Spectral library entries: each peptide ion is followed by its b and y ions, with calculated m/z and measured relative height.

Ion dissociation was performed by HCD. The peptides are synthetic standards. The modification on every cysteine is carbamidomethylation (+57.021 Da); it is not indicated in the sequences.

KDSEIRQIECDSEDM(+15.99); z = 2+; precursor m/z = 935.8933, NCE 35
[166.05,999] "y1"
[244.13,230] "b2"
[281.08,819] "y2"
[331.16,50] "b3"
[410.12,20] "y3"
[429.23,60] "b7++"
[460.20,60] "b4"
[485.77,20] "b8++"
[497.15,40] "y4"
[550.29,60] "b9++"
[573.29,60] "b5"
[630.31,40] "b10++"
[687.82,80] "b11++"
[729.39,200] "b6"
[731.34,40] "b12++"
[853.37,20] "b14++"
[857.45,180] "b7"

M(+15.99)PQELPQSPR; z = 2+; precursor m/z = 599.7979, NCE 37
[175.12,60] "y1"
[245.10,60] "b2"
[272.17,90] "y2"
[292.66,130] "y5++"
[359.20,90] "y3"
[373.15,60] "b3"
[487.26,60] "y4"
[502.20,50] "b4"
[526.28,50] "y9++"
[584.32,999] "y5"
[615.28,10] "b5"
[697.40,310] "y6"
[826.44,390] "y7"
[954.50,180] "y8"
[1051.55,100] "y9"

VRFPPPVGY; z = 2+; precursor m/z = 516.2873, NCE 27
[182.08,320] "y1"
[239.10,779] "y2"
[250.65,90] "b4++"
[256.18,40] "b2"
[299.18,470] "b5++"
[347.71,579] "b6++"
[397.24,100] "b7++"
[403.25,90] "b3"
[425.75,140] "b8++"
[435.22,50] "y4"
[500.30,80] "b4"
[532.28,120] "y5"
[597.35,40] "b5"
[629.33,50] "y6"
[776.40,40] "y7"
[793.47,999] "b7"
[850.49,370] "b8"

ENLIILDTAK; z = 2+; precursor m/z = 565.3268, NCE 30
[147.11,30] "y1"
[218.15,30] "y2"
[244.09,350] "b2"
[319.20,110] "y3"
[357.18,220] "b3"
[387.24,20] "y7++"
[434.22,140] "y4"
[470.26,40] "b4"
[547.31,370] "y5"
[660.39,999] "y6"
[773.48,500] "y7"
[886.56,220] "y8"

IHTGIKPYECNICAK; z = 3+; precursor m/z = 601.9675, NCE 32
[147.11,140] "y1"
[218.15,130] "y2"
[251.15,999] "b2"
[352.20,90] "b3"
[378.18,220] "y3"
[383.17,10] "y6++"
[409.22,70] "b4"
[455.76,10] "b8++"
[491.26,60] "y4"
[522.30,60] "b5"
[577.75,210] "y9++"
[605.31,60] "y5"
[641.80,250] "y10++"
[650.40,20] "b6"
[657.32,60] "b11++"
[698.34,10] "y11++"
[713.86,20] "b12++"
[726.85,170] "y12++"
[765.34,190] "y6"
[777.38,879] "y13++"
[845.91,50] "y14++"
[894.38,170] "y7"
[1057.44,110] "y8"
[1154.50,759] "y9"
[1282.59,40] "y10"
[1313.63,10] "b11"

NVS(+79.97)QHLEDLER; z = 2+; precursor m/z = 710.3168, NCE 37
[175.12,859] "y1"
[214.12,90] "b2"
[304.16,70] "y2"
[417.25,539] "y3"
[456.23,300] "y7++"
[520.26,80] "y8++"
[532.27,310] "y4"
[661.32,869] "y5"
[774.40,999] "y6"
[911.46,639] "y7"
[1039.52,170] "y8"

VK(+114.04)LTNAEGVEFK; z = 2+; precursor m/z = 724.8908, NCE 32
[147.11,110] "y1"
[294.18,240] "y2"
[342.21,160] "b2"
[423.22,160] "y3"
[455.30,130] "b3"
[464.25,10] "b8++"
[522.29,60] "y4"
[556.35,30] "b4"
[579.31,240] "y5"
[675.36,180] "y11++"
[708.36,130] "y6"
[741.43,30] "b6"
[779.39,160] "y7"
[870.47,30] "b7"
[893.44,240] "y8"
[927.49,80] "b8"
[994.48,669] "y9"
[1026.56,40] "b9"
[1107.57,999] "y10"
[1155.60,30] "b10"
[1349.71,20] "y11"

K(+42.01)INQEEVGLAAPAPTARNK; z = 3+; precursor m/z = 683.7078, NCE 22
[284.20,180] "b2"
[343.70,20] "y6++"
[398.24,30] "b3"
[427.75,200] "y8++"
[442.23,10] "b7++"
[463.26,80] "y9++"
[470.74,60] "b8++"
[498.78,20] "y10++"
[526.30,10] "b4"
[527.28,170] "b9++"
[562.80,250] "b10++"
[583.84,40] "y12++"
[598.32,80] "b11++"
[633.37,30] "y13++"
[655.34,20] "b5"
[686.39,60] "y6"
[697.89,70] "y14++"
[762.41,90] "y15++"
[784.38,10] "b6"
[826.44,80] "y16++"
[854.48,320] "y8"
[883.45,999] "b7"
[925.52,50] "y9"
[940.01,60] "y18++"
[940.47,90] "b8"
[996.56,30] "y10"
[1053.56,30] "b9"
[1124.59,10] "b10"
[1195.63,50] "b11"

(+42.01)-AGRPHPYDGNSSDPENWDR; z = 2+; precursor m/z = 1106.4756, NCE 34
[175.12,270] "y1"
[290.15,20] "y2"
[327.18,140] "b3"
[476.23,20] "y3"
[561.29,70] "b5"
[590.27,110] "y4"
[610.25,10] "y10++"
[698.80,10] "b13++"
[816.36,999] "y6"
[821.41,10] "b7"
[936.43,400] "b8"
[943.39,10] "y16++"
[1276.52,150] "y11"
[1396.59,410] "b13"
[1622.68,10] "b15"
[1651.66,20] "y14"

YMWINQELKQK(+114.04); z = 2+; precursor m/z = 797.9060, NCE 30
[261.16,290] "y1"
[295.11,440] "b2"
[389.21,230] "y2"
[481.19,649] "b3"
[501.27,30] "y7++"
[517.31,529] "y3"
[557.81,30] "y8++"
[594.27,70] "b4"
[630.39,320] "y4"
[650.85,220] "y9++"
[708.32,50] "b5"
[716.37,40] "y10++"
[759.44,270] "y5"
[836.38,20] "b6"
[887.49,210] "y6"
[965.42,40] "b7"
[1001.54,999] "y7"
[1078.50,30] "b8"
[1114.62,480] "y8"
[1206.60,20] "b9"
[1300.70,250] "y9"
[1334.66,60] "b10"